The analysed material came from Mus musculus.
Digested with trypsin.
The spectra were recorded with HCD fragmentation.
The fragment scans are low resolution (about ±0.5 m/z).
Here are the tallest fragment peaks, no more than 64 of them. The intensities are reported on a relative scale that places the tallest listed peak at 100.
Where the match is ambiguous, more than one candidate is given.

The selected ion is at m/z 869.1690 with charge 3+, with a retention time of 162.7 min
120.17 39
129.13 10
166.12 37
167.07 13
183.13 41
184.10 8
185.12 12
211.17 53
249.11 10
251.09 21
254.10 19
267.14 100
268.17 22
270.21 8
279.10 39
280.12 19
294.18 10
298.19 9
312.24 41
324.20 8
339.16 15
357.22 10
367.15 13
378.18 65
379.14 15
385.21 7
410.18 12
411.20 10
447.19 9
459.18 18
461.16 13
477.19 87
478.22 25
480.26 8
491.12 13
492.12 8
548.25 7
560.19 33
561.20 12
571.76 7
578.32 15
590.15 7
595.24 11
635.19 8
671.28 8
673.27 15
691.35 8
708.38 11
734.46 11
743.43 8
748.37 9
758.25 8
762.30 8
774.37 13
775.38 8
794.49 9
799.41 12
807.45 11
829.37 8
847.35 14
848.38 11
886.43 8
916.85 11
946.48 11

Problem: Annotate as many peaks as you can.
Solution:
166.12  y1+
267.14  y2+
477.19  y4+
774.37  y7+
279.10  b2+
378.18  b3+
578.32  b5+
691.35  b6+
748.37  b7+
946.48  b9+
743.43  b14++
916.85  b17++
249.11  y2-H2O+
560.19  b5-H2O+
829.37  b8-H2O+
807.45  b15-H2O++
251.09  a2+
120.17  imm F
379.14  b3+ iso1
478.22  y4+ iso1
561.20  b5-H2O+ iso1
775.38  y7+ iso1

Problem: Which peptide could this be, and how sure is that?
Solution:
* DYVISLGVVKPLLSFISPSIPITF (confident)